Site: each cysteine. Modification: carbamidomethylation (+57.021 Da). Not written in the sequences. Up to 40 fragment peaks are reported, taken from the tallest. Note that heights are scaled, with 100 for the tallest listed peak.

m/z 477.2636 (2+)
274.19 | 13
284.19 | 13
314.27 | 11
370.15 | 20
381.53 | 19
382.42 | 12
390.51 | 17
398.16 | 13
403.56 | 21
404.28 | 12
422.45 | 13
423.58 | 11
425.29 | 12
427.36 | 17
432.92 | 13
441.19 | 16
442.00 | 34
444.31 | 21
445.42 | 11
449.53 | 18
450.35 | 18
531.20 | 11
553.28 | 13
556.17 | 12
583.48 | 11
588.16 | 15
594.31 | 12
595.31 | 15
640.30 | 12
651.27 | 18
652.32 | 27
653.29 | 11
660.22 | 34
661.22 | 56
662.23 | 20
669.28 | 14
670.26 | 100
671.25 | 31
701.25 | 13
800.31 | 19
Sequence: FK(+8)NELER(+10)
Reliability: almost certain, 99%
Chemical formula: C29[13C]12H66N6[15N]6O13
Calculated monoisotopic mass: 952.5097 Da
Mass error: +3.1 ppm
Bonds covered: 4 of 6
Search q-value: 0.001
Measured neutral mass: 952.513 Da
Peak labels:
m/z 284.19: b2
m/z 314.27: y2
m/z 370.15: a3
m/z 398.16: b3
m/z 427.36: y3
m/z 556.17: y4
m/z 640.30: b5
m/z 652.32: y5-H2O
m/z 653.29: y5-H2O M+1
m/z 670.26: y5
m/z 671.25: y5 M+1

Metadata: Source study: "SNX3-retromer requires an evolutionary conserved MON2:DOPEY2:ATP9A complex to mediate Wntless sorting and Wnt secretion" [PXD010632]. This one is from Homo sapiens. Conditions of this sample: strain: RPE-1; material: cell lysate; extract: GFP nanotrap immunoprecipitation; silac channels: GFP (light), GFP-SNX3 (medium), GFP-SNX12 (heavy). Digest: trypsin. Fragmentation by CID; spectra measured on LTQ Orbitrap Velos. The fragment scans are low resolution (about ±0.5 m/z).